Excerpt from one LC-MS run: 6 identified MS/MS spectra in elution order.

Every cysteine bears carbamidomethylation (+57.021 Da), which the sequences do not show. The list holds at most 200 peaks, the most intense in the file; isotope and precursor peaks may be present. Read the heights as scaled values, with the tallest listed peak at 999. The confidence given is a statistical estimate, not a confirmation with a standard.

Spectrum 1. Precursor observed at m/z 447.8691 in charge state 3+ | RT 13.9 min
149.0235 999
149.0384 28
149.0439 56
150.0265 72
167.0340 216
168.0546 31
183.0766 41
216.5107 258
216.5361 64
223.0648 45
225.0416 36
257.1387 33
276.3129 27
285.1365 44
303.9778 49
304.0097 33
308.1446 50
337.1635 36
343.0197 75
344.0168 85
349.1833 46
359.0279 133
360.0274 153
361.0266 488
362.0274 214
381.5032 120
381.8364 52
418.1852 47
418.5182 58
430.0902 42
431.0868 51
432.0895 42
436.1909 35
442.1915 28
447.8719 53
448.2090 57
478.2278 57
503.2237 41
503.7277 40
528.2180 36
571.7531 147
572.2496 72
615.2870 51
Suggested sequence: AQHFQDHESSR
Est. probability: 0.90
Chemical formula: C55H80N20O20
Precursor mass error: -0.2 ppm
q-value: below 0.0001
Stretches of unproven order: A1-Q2, F4-D6, S9-R11
Annotation:
mz,ion
183.0766,b2-NH3
308.1446,y5^2
337.1635,b3
349.1833,y3
381.5032,y9^3
381.8364,y9^3 isotope
442.1915,parent-NH3^3
447.8719,parent^3
448.2090,parent^3 isotope
478.2278,y4
503.2237,y8^2
503.7277,y8^2 isotope
571.7531,y9^2
572.2496,y9^2 isotope
615.2870,y5

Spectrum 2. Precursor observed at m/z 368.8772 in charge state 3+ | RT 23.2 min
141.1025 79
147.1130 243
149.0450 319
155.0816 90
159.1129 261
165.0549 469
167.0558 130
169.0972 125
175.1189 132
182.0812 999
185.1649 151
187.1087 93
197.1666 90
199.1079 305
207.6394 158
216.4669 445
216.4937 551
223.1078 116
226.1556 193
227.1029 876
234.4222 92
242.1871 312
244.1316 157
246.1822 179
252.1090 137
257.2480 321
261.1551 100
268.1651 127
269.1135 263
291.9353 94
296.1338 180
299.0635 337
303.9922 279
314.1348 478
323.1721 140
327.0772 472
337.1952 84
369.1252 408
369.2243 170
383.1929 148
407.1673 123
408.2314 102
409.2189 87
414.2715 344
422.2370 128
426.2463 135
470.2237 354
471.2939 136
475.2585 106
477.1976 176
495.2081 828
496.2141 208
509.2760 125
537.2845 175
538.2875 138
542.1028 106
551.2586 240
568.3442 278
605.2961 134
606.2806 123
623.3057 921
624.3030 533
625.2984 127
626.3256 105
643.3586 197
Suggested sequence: GTHLQPGPAVK
Est. probability: 0.90
Chemical formula: C49H81N15O14
Precursor mass error: +0.9 ppm
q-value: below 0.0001
Stretches of unproven order: G1-H3
Annotation:
mz,ion
147.1130,y1
159.1129,y3^2
207.6394,y4^2
246.1822,y2
296.1338,b3
409.2189,b4
414.2715,y4
471.2939,y5
537.2845,b5
568.3442,y6

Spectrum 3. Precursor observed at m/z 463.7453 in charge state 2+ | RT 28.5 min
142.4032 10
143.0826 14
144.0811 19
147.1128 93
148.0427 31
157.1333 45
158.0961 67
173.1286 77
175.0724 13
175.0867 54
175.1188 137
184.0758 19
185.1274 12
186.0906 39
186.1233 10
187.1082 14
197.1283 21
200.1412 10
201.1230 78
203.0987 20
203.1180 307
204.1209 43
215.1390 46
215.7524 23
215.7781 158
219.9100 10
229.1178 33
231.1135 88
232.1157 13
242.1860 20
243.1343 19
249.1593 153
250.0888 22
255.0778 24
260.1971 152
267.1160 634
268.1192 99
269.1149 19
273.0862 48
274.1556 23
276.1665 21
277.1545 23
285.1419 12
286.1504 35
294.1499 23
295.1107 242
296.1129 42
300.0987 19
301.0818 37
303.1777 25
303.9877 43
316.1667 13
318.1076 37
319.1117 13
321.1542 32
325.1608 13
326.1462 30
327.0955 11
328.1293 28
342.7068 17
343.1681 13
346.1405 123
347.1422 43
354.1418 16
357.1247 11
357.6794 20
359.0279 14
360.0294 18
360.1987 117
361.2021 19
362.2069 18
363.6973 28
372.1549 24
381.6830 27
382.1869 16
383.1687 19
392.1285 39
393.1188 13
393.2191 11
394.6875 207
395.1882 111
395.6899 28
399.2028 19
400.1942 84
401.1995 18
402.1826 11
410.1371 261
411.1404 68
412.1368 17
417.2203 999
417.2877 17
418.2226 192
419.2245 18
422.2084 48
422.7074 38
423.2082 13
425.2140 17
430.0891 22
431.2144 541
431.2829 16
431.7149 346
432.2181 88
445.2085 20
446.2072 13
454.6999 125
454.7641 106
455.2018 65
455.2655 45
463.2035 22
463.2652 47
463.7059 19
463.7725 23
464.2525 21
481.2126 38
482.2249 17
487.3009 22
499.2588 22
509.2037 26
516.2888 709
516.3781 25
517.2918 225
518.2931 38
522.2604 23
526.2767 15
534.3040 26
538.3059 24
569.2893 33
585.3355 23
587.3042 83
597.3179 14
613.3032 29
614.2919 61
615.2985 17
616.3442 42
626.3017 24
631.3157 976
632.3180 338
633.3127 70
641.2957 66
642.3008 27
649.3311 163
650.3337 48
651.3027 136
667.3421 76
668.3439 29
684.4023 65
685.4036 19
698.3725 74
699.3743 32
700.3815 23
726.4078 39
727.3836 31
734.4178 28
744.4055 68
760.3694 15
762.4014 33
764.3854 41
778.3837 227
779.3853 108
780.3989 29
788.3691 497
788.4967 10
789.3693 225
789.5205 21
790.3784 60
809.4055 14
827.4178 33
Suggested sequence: VETYSSLK
Est. probability: 0.85
Competing matches: another sequence or form - 0.15
Chemical formula: C41H67N9O15
Precursor mass error: +0.4 ppm
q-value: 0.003
Stretches of unproven order: T3-S6
Annotation:
mz,ion
147.1128,y1
201.1230,a2
229.1178,b2
242.1860,y2-H2O
260.1971,y2
698.3725,y6
699.3743,y6 isotope
700.3815,y6 2nd isotope
809.4055,y7-H2O
827.4178,y7
Another precursor seems to contribute: M[+15.9949]FDVGGQR/2 at m/z 463.21, with y1 175.1188, b2 295.1107, y2 303.1777, y3 360.1987, b3 410.1371, y4 417.2203, b4 509.2037, y5 516.2888, y6 631.3157, y7 778.3837

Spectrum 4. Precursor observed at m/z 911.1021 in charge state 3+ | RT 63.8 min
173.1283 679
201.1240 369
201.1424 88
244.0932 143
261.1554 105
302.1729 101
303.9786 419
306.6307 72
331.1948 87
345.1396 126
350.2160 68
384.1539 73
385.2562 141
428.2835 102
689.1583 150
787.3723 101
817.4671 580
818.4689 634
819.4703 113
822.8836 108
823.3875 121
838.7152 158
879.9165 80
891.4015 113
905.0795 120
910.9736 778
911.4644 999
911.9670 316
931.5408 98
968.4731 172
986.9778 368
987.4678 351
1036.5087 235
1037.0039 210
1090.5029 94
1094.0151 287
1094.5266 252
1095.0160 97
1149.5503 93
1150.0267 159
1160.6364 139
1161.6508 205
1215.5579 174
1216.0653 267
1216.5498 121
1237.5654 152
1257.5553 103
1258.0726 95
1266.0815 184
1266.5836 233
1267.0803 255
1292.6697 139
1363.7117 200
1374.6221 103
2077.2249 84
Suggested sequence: SLTDQDVNTLAAQHFESQQDLENK
Est. probability: 0.90
Chemical formula: C114H179N33O45
Precursor mass error: +4.1 ppm
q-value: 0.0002
Stretches of unproven order: S1-L2, D4-Q5, N8-L10, A12-Q13, E16-E22, N23-K24
Annotation:
mz,ion
173.1283,a2
201.1240,b2
244.0932,internal DQ
261.1554,y2
302.1729,b3
787.3723,y13^2
822.8836,y14^2
823.3875,y14^2 isotope
905.0795,parent-H2O^3
986.9778,y17^2
1036.5087,y18^2
1037.0039,y18^2 isotope
1090.5029,y9
1094.0151,y19^2
1149.5503,y20-NH3^2
1215.5579,y21^2
1216.0653,y21^2 isotope
1237.5654,y10
1257.5553,y22-NH3^2
1266.0815,y22^2
1266.5836,y22^2 isotope
1267.0803,y22^2 2nd isotope
1374.6221,y11
Another precursor seems to contribute: AASDIAMTELPPTHPIR/2 at m/z 910.47, with b4 345.1396, y3 385.2562, y7 817.4671, y10 1160.6364

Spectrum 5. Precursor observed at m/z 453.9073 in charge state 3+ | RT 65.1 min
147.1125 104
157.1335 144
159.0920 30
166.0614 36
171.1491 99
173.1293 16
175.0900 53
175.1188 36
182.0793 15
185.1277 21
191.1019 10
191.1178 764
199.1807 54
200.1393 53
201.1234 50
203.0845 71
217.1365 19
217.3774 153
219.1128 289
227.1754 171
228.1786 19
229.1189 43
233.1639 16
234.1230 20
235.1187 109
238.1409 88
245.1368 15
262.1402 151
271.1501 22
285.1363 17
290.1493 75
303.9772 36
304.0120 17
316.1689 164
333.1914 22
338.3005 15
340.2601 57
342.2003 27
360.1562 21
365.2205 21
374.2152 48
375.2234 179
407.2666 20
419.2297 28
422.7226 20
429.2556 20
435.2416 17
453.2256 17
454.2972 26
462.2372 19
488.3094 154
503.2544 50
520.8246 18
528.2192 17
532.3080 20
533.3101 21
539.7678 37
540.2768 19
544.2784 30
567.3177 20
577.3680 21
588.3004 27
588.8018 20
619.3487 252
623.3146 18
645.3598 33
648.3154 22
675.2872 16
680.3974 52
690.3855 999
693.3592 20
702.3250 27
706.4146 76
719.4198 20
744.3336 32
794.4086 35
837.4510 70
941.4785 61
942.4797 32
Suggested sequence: AIPHFTAAADAFK
Est. probability: 0.90
Chemical formula: C64H94N16O17
Precursor mass error: +1.3 ppm
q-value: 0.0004
Stretches of unproven order: A1-I2, A7-D10, A11-F12
Annotation:
mz,ion
147.1125,y1
157.1335,a2
185.1277,b2
201.1234,b4-H2O^2
365.2205,y3
462.2372,y4-H2O
539.7678,y10^2
588.3004,y11^2
588.8018,y11^2 isotope
693.3592,y7
794.4086,y8
941.4785,y9
942.4797,y9 isotope
Another precursor seems to contribute: AFAMIIDK/2 at m/z 454.75, with b2 219.1128, y2 262.1402, b3 290.1493, y3 375.2234, y4 488.3094, y5 619.3487, y6 690.3855

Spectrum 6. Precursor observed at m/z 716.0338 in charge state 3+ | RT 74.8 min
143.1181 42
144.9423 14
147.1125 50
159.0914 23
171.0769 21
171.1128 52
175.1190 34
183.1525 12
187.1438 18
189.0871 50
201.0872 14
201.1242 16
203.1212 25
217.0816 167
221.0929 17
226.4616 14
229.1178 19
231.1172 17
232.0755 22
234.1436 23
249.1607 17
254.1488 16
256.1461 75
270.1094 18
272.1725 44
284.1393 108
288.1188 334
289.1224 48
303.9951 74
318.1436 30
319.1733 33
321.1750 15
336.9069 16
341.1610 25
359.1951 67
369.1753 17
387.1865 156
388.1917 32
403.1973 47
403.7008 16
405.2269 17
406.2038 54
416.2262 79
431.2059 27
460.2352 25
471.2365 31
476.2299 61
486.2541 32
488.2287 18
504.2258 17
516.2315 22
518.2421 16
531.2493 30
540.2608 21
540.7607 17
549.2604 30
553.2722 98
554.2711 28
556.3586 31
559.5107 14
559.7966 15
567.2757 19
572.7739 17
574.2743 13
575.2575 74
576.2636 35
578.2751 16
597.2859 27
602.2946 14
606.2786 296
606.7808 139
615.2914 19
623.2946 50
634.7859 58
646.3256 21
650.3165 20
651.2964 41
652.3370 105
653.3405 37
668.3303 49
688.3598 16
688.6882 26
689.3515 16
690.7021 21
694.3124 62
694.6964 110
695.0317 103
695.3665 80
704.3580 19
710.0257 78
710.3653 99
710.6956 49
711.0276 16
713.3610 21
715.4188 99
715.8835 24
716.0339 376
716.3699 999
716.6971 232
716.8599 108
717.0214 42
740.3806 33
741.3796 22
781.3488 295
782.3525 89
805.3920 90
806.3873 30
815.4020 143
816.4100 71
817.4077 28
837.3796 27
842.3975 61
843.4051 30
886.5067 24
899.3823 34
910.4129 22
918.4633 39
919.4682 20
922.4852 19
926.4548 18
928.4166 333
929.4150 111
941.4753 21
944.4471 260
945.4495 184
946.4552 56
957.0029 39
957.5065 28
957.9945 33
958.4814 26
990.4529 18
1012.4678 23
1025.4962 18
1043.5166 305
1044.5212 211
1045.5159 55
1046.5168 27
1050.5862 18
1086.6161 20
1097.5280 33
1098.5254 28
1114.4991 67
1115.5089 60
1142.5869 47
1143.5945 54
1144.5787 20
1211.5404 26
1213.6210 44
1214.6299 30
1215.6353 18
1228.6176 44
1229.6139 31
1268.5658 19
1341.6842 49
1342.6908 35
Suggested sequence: NLRDVDEVSSLLHTSVM[+15.9949]SK
Est. probability: 0.99
Chemical formula: C89H152N26O33S
Precursor mass error: +2.8 ppm
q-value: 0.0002
Stretches of unproven order: N1-D6, S10-L11, S15-M17
Annotation:
mz,ion
147.1125,y1
234.1436,y2
284.1393,y5^2
403.1973,y7^2
403.7008,y7^2 isotope
471.2365,b8^2
549.2604,y5-H2O
559.7966,y10^2
567.2757,y5
650.3165,y6-H2O
651.2964,y6-NH3
668.3303,y6
694.6964,parent-CH4SO^3
695.0317,parent-CH4SO^3 isotope
695.3665,parent-CH4SO^3 2nd isotope
710.0257,parent-H2O^3
710.3653,parent-H2O^3 isotope
710.6956,parent-H2O^3 2nd isotope
711.0276,parent-H2O^3 3rd isotope
713.3610,b6
716.0339,parent^3
805.3920,y7
815.4020,y15-H2O^2
842.3975,b7
843.4051,b7 isotope
918.4633,y8
919.4682,y8 isotope
941.4753,b8
1097.5280,b10-H2O
1098.5254,b10-H2O isotope
1228.6176,b11
1229.6139,b11 isotope
1341.6842,b12
1342.6908,b12 isotope
Another precursor seems to contribute: SEAVVEYVFSGSR/2 at m/z 715.35, with y1 175.1190, b2 217.0816, b3 288.1188, y3 319.1733, b4 387.1865, y4 406.2038, b5 486.2541, y5 553.2722, y6 652.3370, y8 944.4471, y9 1043.5166, y10 1142.5869, y11 1213.6210

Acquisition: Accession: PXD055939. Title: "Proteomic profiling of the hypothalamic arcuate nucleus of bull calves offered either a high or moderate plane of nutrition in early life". Taxon: Bos taurus. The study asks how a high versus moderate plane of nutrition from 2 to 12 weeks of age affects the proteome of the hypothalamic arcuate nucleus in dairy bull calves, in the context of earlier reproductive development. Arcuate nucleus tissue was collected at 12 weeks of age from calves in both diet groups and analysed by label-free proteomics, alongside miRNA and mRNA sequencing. Sample details: material: hypothalamic arcuate nucleus. The protein sample was treated with trypsin for digestion. Measured on Q Exactive HF (HCD).